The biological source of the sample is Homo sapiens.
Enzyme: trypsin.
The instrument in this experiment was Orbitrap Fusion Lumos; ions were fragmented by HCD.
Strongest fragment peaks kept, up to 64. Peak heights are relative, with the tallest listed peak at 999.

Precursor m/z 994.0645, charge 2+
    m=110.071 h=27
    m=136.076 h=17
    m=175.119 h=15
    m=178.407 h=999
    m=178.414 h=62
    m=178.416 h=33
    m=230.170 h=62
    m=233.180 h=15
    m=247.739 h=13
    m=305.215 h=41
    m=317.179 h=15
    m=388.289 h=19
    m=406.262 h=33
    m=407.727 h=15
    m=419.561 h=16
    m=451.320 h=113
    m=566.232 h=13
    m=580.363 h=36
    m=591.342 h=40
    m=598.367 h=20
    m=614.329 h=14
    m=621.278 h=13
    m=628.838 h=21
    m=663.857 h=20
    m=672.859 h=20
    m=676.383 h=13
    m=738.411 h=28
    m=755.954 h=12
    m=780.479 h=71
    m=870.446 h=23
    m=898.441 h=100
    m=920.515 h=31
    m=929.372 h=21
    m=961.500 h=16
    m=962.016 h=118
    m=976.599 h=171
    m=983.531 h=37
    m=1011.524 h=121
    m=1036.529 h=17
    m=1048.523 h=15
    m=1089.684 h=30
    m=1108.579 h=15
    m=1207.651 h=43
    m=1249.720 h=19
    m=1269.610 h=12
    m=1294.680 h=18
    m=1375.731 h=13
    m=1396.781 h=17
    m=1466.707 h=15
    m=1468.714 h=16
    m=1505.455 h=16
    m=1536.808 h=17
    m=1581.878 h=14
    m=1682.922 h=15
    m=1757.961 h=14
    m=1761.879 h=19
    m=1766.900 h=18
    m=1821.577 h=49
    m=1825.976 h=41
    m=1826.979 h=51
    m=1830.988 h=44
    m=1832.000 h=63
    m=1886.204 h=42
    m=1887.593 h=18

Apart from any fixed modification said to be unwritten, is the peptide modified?
Yes, it is modified: a TMTpro tag on the N-terminus, carbamidomethylation on C5 and a TMTpro tag on K12.

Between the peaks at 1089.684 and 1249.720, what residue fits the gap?
The difference is 160.036, which corresponds to cysteine (C) with carbamidomethylation, residue mass 160.031.

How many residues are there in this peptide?
It has 12 residues.

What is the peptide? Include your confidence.
* [TMTpro]-TGQFC[Carbamidomethyl]LPVSLEK[TMTpro] (prob. 0.99)

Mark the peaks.
451.320 y1
580.363 y2
780.479 y4
976.599 y6
1089.684 y7
1249.720 y8
1396.781 y9
406.262 b1
591.342 b3
738.411 b4
898.441 b5
1011.524 b6
1108.579 b7
1207.651 b8
1294.680 b9
1536.808 b11
870.446 a5
983.531 a6
305.215 intact tag

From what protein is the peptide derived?
Dedicator of cytokinesis protein 7 (DOCK7, Q96N67), residues 682 to 693.

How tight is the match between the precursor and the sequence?
Calculated m/z: 994.0625; error: +2.0 ppm.

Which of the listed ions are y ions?
y1, y2, y4, y6, y7, y8 and y9.

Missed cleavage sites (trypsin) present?
No, none.